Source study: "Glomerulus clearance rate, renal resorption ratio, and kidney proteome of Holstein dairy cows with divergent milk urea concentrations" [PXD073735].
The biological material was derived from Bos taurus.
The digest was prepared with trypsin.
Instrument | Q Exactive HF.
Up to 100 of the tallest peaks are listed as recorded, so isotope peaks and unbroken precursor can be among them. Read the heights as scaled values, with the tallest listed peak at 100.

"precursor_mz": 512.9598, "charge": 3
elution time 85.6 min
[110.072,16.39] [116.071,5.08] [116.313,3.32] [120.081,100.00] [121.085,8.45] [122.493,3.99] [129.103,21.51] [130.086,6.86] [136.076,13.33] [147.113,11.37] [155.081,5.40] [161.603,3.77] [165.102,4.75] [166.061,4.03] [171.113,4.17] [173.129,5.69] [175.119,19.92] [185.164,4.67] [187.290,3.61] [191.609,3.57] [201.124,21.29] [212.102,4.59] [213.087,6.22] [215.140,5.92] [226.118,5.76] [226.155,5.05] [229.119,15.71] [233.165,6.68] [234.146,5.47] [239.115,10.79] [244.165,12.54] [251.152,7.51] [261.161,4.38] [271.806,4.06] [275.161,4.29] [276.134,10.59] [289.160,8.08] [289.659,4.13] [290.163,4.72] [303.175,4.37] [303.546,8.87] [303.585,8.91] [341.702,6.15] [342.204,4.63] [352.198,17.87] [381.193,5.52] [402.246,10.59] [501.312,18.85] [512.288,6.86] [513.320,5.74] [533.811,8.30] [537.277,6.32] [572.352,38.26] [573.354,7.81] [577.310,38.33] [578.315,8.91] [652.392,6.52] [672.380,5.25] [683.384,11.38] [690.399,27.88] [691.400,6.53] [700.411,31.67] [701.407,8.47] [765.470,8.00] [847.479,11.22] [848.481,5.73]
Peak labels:
175.119: y1 +R
303.175: y2 +Q
402.246: y3 +V
501.312: y4 +V
572.352: y5 +A
700.411: y6 +Q
847.479: y7 +F
239.115: b2 +HT
352.198: b3 +I
577.310: b5 +PQ
289.160: b5^2+
690.399: b6 +I
683.384: y6-NH3
672.380: b6-H2O
171.113: int. AV
215.140: int. TI
226.118: int. PQ
233.165: int. IF-CO
261.161: int. IF
276.134: int. FQ
110.072: imm(H)
120.081: imm(F)
121.085: imm(F) isotope
289.659: b5^2+ isotope
573.354: y5 isotope
578.315: b5 isotope
691.400: b6 isotope
848.481: y7 isotope
Candidate sequences:
- HTIPQIFQAVVQR, probability 0.99
Mods: none
Calculated mass: 1535.8572 Da
Measured neutral mass: 1535.858 Da